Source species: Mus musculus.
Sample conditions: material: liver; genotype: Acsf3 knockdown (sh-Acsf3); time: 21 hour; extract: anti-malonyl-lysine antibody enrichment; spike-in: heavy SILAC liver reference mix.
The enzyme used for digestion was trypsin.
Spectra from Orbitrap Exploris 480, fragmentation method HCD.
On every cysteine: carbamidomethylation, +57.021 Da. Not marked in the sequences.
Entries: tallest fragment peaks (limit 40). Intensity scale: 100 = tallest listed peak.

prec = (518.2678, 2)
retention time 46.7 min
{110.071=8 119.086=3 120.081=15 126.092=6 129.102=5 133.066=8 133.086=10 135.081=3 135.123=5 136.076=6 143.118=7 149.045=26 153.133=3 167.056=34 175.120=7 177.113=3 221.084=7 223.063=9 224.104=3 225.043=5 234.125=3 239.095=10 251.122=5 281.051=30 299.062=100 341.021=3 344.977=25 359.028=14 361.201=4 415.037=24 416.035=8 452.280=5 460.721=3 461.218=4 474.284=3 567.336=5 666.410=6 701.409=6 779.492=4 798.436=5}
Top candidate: MFASFPTTK(+6.02)
ID confidence: toss-up
Observed mass: 1034.521 Da
Fragment annotation:
{110.071=8[?] 119.086=3[?] 120.081=15[imm(F)] 126.092=6[?] 129.102=5[?] 133.066=8[?] 133.086=10[?] 135.081=3[?] 135.123=5[y1-H2O] 136.076=6[?] 143.118=7[?] 149.045=26[?] 153.133=3[y1] 167.056=34[?] 175.120=7[?] 177.113=3[?] 221.084=7[?] 223.063=9[?] 224.104=3[?] 225.043=5[?] 234.125=3[?] 239.095=10[?] 251.122=5[a2] 281.051=30[?] 299.062=100[?] 341.021=3[?] 344.977=25[?] 359.028=14[?] 361.201=4[?] 415.037=24[?] 416.035=8[?] 452.280=5[y4] 460.721=3[?] 461.218=4[?] 474.284=3[?] 567.336=5[?] 666.410=6[?] 701.409=6[?] 779.492=4[?] 798.436=5[?]}